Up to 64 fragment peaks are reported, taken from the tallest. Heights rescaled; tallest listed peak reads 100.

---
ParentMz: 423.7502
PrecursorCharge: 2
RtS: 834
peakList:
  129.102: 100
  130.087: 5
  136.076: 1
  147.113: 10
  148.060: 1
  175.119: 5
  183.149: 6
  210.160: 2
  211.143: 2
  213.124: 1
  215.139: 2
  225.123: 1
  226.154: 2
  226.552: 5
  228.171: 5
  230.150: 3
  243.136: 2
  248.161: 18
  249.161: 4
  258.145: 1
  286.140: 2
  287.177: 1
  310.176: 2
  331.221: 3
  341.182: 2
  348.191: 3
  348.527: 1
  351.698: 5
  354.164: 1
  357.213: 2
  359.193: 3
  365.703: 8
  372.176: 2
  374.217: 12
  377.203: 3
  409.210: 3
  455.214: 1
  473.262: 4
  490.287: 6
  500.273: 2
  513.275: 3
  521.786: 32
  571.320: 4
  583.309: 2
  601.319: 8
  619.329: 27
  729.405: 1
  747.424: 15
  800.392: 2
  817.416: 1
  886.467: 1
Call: VKELETK (prob. 99%)
Chemical formula: C37H67N9O13; Monoisotopic mass: 845.4858 Da; Intensity explained: 70%; Backbone bonds with an ion: 6 of 6; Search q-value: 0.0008; Source protein: Enoyl-(Acyl-carrier-protein) reductase II (Ferpe_0889, H9UBV8); Residues: 244-250; Organism: Fervidobacterium pennivorans; Measured neutral mass: 845.486 Da; Residues the ladder does not order: none
Ions assigned: y1-18 129.102; y5 619.329; y2 248.161; y6 747.424; y6^2 374.217; y1 147.113; y5-18 601.319; y6-17^2 365.703; y4 490.287; b2 228.171; y1-17 130.087; y4-17 473.262; y3-18 359.193; y3 377.203; y2-18 230.150; int(KELE) 500.273; b2-17 211.143; b3 357.213; b2-18 210.160; int(ELE) 372.176; int(ELE-18) 354.164

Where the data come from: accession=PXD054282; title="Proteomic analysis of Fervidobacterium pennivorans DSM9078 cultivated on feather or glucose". The sample is from Fervidobacterium pennivorans DSM 9078. The sample: strain: DSM 9078; genome: CP003260. Proteins were cut into peptides with trypsin. The instrument was Orbitrap Exploris 480.